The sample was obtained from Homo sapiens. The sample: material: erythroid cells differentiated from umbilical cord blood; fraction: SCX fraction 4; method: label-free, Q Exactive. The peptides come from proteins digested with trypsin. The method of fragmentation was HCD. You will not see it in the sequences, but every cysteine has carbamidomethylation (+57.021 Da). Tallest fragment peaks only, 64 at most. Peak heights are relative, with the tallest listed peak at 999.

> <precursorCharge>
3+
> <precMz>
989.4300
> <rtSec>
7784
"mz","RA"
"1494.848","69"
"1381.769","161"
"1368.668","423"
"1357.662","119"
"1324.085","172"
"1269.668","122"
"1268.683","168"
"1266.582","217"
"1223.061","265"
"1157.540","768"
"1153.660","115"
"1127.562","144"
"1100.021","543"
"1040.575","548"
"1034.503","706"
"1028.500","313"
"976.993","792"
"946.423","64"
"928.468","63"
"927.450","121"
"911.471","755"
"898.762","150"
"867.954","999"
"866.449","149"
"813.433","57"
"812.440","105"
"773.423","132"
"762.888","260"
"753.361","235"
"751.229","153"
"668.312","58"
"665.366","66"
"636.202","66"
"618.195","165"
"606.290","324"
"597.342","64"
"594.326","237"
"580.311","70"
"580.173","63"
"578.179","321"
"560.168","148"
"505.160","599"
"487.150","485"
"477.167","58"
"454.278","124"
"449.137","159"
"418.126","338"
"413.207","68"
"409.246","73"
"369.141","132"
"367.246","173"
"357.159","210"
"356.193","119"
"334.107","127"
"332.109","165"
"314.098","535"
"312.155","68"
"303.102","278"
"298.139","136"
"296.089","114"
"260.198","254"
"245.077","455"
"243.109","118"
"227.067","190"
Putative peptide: (+43.01)-M(+15.99)EDSMDMDMSPLRPQNYLFGCELK
Probability: 0.98
Mods: carbamylation on the N-terminus and oxidation on M1
Cleavages seen: 15 of 23
Protein match: Nucleophosmin (NPM1, P06748)
Position in protein: 1-24
Measured neutral mass: 2965.268 Da
Residues the ladder does not order: M1-E2, P11-L12, P14-Y17, G20-E22, L23-K24
Peak labels:
* 227.067 = int(ED-H2O)
* 243.109 = int(QN)
* 245.077 = int(ED)
* 260.198 = y2+
* 314.098 = int(EDS-H2O)
* 332.109 = int(EDS)
* 334.107 = int(DSM)
* 367.246 = int(PLR)
* 449.137 = int(DSMD)
* 454.278 = int(SPLR)
* 606.290 = y5+
* 753.361 = y6+
* 762.888 = y12++
* 866.449 = y7+
* 867.954 = y14++
* 911.471 = y15++
* 976.993 = y16++
* 1034.503 = y17++
* 1100.021 = y18++
* 1157.540 = y19++
* 1223.061 = y20++
* 1266.582 = y21++
* 1324.085 = y22++
* 1368.668 = y11+
Likely co-fragmented peptide: DSLPVCPVDASGCFTTEVTDFAGQYVK (3+), giving y3+ 409.246, b4+ 413.207, y5+ 594.326, y6+ 665.366, y12+ 1357.662